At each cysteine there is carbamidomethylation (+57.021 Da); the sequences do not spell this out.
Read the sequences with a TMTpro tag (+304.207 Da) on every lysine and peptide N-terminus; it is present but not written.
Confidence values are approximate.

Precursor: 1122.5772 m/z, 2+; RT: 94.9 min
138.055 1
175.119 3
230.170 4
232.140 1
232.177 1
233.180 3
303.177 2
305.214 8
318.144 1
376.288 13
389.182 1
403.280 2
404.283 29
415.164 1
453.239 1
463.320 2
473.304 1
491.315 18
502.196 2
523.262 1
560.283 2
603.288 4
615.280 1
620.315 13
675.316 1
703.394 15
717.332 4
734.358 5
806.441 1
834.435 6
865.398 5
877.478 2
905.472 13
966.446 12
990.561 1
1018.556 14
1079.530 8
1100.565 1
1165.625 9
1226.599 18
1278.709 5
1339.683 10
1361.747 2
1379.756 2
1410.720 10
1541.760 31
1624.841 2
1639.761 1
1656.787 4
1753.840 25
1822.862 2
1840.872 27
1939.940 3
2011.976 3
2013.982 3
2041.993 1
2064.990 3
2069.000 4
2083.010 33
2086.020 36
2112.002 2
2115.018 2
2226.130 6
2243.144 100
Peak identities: 175.119 (y1 +R) | 232.140 (y2 +G) | 303.177 (y3 +A) | 523.262 (y5 +GY) | 620.315 (y6 +P) | 734.358 (y7 +N) | 865.398 (y8 +M) | 966.446 (y9 +T) | 1079.530 (y10 +I) | 1226.599 (y11 +F) | 1339.683 (y12 +I) | 1410.720 (y13 +A) | 1541.760 (y14 +M) | 1656.787 (y15 +D) | 1753.840 (y16 +P) | 1840.872 (y17 +S) | 404.283 (b1 +V) | 491.315 (b2 +S) | 703.394 (b4 +PD) | 834.435 (b5 +M) | 905.472 (b6 +A) | 1018.556 (b7 +I) | 1165.625 (b8 +F) | 1278.709 (b9 +I) | 1379.756 (b10 +T) | 1624.841 (b12 +MN) | 603.288 (y6-17) | 717.332 (y7-17) | 1639.761 (y15-17) | 1822.862 (y17-18) | 473.304 (b2-18) | 1361.747 (b10-18) | 376.288 (a1) | 463.320 (a2) | 806.441 (a5) | 877.478 (a6) | 990.561 (a7) | 318.144 (int PGY) | 389.182 (int PGYA) | 415.164 (int PDMA) | 675.316 (int PDMAIF) | 305.214 (whole tag)
Call: VSPDMAIFITMNPGYAGR (99%)
Formula: C94[13C]7H159N23[15N]2O28S2; Theoretical neutral mass: 2243.1403 Da; Intensity explained: 61%; Cleavages seen: 16 of 17; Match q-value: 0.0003; Order taken from the database: G14-Y15

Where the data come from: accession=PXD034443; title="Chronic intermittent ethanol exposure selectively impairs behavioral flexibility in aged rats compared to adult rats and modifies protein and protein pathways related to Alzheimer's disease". The sample is from Rattus norvegicus. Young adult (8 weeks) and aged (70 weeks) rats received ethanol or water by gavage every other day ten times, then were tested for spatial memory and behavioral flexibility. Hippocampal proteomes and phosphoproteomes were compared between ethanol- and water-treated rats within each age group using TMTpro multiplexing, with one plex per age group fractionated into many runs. Experimental condition: material: hippocampus; time: aged (70 weeks old at start); tmt mix: ethanol gavage and water gavage rats; fraction: 15. Protease for the digest: trypsin. Spectra from Q Exactive HF.